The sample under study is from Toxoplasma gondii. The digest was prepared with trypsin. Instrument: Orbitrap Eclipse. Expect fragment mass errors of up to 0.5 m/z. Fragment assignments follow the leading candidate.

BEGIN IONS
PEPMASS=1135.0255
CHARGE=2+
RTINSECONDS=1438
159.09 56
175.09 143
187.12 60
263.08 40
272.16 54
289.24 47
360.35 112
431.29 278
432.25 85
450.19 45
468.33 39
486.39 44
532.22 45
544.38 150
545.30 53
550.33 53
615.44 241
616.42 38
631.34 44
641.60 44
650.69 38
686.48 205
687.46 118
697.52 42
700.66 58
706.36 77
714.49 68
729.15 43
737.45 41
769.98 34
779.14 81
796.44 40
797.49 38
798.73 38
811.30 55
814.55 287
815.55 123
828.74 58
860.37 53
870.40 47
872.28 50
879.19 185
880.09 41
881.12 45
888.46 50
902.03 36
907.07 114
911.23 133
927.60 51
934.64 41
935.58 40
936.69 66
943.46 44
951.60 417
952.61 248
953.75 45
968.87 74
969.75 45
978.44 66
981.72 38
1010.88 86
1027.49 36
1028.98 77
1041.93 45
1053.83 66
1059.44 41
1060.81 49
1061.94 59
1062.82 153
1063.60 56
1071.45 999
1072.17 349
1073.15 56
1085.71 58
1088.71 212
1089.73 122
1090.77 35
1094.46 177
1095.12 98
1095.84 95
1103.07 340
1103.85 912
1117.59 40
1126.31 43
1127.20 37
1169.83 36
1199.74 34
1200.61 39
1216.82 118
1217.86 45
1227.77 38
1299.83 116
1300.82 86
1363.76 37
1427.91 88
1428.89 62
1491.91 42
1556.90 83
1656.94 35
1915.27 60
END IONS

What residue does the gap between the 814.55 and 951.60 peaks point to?
It works out to 137.05, which fits histidine (H) (residue mass 137.06).

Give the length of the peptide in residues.
20 residues in total.

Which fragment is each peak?
| m/z | ion |
|---|---|
| 175.09 | y1 +R |
| 289.24 | y2 +N |
| 360.35 | y3 +A |
| 544.38 | y5 +IA |
| 615.44 | y6 +A |
| 686.48 | y7 +A |
| 814.55 | y8 +Q |
| 951.60 | y9 +H |
| 1088.71 | y10 +H |
| 1216.82 | y11 +Q |
| 1363.76 | y12 +M[Oxidation] |
| 1491.91 | y13 +Q |
| 187.12 | b2 +SV |
| 550.33 | b5 +M[Oxidation]DT |
| 272.16 | y2-NH3 |
| 796.44 | y8-H2O |
| 934.64 | y9-NH3 |
| 1199.74 | y11-NH3 |
| 532.22 | b5-H2O |
| 631.34 | b6-H2O |
| 888.46 | b8-H2O |
| 431.29 | y4 or b4-H2O |
| 911.23 | y16++ or b16-H2O++ |
| 545.30 | y5 isotope |
| 616.42 | y6 isotope |
| 687.46 | y7 isotope |
| 815.55 | y8 isotope |
| 952.61 | y9 isotope |
| 1089.73 | y10 isotope |
| 1217.86 | y11 isotope |

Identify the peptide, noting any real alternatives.
- SVM[Oxidation]DTVEQM[Oxidation]QHHQAAIAANR [confident, 99%]

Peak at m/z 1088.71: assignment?
m/z 1088.71, ion y10, the last 10 residues (HHQAAIAANR), charge 1+.

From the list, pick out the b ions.
b2 and b5.